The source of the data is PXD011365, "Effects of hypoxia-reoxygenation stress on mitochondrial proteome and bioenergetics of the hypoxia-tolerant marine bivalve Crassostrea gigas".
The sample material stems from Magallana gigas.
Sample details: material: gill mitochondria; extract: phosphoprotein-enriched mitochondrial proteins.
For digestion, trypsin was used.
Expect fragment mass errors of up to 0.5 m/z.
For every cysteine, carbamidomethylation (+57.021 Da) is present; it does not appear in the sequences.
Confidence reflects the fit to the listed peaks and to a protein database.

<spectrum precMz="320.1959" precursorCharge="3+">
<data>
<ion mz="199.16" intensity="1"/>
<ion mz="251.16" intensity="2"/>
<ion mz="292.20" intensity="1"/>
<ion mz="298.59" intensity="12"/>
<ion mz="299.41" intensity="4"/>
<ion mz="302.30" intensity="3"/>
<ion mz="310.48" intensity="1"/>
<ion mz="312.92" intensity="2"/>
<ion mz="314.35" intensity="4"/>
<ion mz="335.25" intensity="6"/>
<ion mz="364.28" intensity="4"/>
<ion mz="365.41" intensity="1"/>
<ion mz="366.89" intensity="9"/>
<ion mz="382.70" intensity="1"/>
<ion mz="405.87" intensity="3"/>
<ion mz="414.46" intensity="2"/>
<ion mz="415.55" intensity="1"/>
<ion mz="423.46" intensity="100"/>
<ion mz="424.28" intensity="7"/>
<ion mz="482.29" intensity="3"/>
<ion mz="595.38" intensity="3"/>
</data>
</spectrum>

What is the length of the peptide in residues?
The peptide has 8 residues.

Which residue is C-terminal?
That is lysine (K).

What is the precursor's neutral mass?
957.566 Da, from (m/z − 1.00728) × 3.

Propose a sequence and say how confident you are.
ILHLFSTK
Match confidence: 99%

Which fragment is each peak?
298.59: y5(2+); 314.35: precursor-H2O(3+); 335.25: y3; 364.28: b3; 365.41: b3 iso1; 366.89: y6(2+); 414.46: y7-H2O(2+); 423.46: y7(2+); 482.29: y4; 595.38: y5

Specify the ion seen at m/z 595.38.
m/z 595.38: y5, the last 5 residues (LFSTK), charge 1+.